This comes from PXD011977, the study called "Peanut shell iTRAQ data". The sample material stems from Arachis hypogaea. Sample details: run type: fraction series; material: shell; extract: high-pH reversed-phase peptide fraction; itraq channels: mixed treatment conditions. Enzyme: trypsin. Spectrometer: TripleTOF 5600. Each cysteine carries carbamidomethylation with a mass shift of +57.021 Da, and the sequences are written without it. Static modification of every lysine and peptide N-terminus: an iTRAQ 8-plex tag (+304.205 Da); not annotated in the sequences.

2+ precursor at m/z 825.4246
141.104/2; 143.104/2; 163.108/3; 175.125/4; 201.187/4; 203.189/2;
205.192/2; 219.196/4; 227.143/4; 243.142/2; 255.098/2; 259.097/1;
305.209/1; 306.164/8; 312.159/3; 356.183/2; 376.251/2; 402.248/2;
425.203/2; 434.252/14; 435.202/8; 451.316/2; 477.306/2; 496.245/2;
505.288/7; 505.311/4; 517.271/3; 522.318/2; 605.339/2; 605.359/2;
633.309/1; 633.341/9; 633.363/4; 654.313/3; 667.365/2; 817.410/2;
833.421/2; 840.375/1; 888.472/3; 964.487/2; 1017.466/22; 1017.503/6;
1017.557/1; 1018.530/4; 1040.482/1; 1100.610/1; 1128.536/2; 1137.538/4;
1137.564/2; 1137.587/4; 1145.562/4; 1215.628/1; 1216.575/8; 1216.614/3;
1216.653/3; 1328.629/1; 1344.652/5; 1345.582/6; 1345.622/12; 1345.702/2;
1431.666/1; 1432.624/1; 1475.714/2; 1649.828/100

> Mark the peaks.
mz,ion
306.164,y2
434.252,b1
435.202,y3
477.306,a2
505.288,b2
605.359,a3
633.341,b3
833.421,y7
888.472,b6
1017.503,y9
1100.610,b8
1128.536,y10-NH3
1145.562,y10
1216.614,y11
1475.714,b11

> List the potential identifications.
{"EAQPSAIVDEMR": 0.99}

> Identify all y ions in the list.
y2, y3, y7, y9, y10 and y11.

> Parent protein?
Eukaryotic translation initiation factor 6 (EIF6, A0A445D592), residues 343 to 354.